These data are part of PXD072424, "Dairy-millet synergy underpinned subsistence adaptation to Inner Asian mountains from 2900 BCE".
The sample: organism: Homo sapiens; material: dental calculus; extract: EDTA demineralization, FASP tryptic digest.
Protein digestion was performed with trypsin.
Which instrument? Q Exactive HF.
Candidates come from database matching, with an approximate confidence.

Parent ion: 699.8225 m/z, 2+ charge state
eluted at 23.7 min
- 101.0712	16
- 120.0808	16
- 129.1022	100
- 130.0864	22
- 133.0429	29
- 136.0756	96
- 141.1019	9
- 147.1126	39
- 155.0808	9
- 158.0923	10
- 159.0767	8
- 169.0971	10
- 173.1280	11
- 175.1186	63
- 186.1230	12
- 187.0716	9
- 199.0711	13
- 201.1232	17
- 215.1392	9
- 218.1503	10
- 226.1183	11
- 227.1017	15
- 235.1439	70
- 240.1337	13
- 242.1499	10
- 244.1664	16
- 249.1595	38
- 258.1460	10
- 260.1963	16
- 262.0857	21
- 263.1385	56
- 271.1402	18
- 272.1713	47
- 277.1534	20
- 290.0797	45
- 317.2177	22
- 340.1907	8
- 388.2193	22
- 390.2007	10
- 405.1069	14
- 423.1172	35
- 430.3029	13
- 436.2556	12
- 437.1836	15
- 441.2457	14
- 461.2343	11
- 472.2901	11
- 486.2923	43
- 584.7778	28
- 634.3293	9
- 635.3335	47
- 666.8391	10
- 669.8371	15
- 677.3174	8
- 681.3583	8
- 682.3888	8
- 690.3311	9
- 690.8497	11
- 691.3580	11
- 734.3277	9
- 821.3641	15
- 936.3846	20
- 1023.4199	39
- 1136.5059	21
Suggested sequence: VYLSN[Deamidated]SGSEANEK [very strong]
Molecular formula: C58H91N15O25; Monoisotopic mass: 1397.6311 Da; Cleavages seen: 8 of 12; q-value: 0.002; Neutral mass: 1397.630 Da
Fragment annotation:
- 101.0712	16 <unknown>
- 120.0808	16 <unknown>
- 129.1022	100 <y1-H2O>
- 130.0864	22 <y1-NH3>
- 133.0429	29 <unknown>
- 136.0756	96 <Imm-Y>
- 141.1019	9 <unknown>
- 147.1126	39 <y1>
- 155.0808	9 <unknown>
- 158.0923	10 <unknown>
- 159.0767	8 <unknown>
- 169.0971	10 <unknown>
- 173.1280	11 <unknown>
- 175.1186	63 <unknown>
- 186.1230	12 <unknown>
- 187.0716	9 <unknown>
- 199.0711	13 <unknown>
- 201.1232	17 <unknown>
- 215.1392	9 <unknown>
- 218.1503	10 <unknown>
- 226.1183	11 <unknown>
- 227.1017	15 <unknown>
- 235.1439	70 <a2>
- 240.1337	13 <unknown>
- 242.1499	10 <unknown>
- 244.1664	16 <unknown>
- 249.1595	38 <unknown>
- 258.1460	10 <y2-H2O>
- 260.1963	16 <unknown>
- 262.0857	21 <unknown>
- 263.1385	56 <b2>
- 271.1402	18 <unknown>
- 272.1713	47 <unknown>
- 277.1534	20 <unknown>
- 290.0797	45 <unknown>
- 317.2177	22 <unknown>
- 340.1907	8 <unknown>
- 388.2193	22 <unknown>
- 390.2007	10 <y3>
- 405.1069	14 <unknown>
- 423.1172	35 <unknown>
- 430.3029	13 <unknown>
- 436.2556	12 <unknown>
- 437.1836	15 <unknown>
- 441.2457	14 <unknown>
- 461.2343	11 <y4>
- 472.2901	11 <unknown>
- 486.2923	43 <unknown>
- 584.7778	28 <unknown>
- 634.3293	9 <unknown>
- 635.3335	47 <unknown>
- 666.8391	10 <unknown>
- 669.8371	15 <unknown>
- 677.3174	8 <unknown>
- 681.3583	8 <unknown>
- 682.3888	8 <unknown>
- 690.3311	9 <unknown>
- 690.8497	11 <unknown>
- 691.3580	11 <unknown>
- 734.3277	9 <y7>
- 821.3641	15 <y8>
- 936.3846	20 <y9>
- 1023.4199	39 <y10>
- 1136.5059	21 <y11>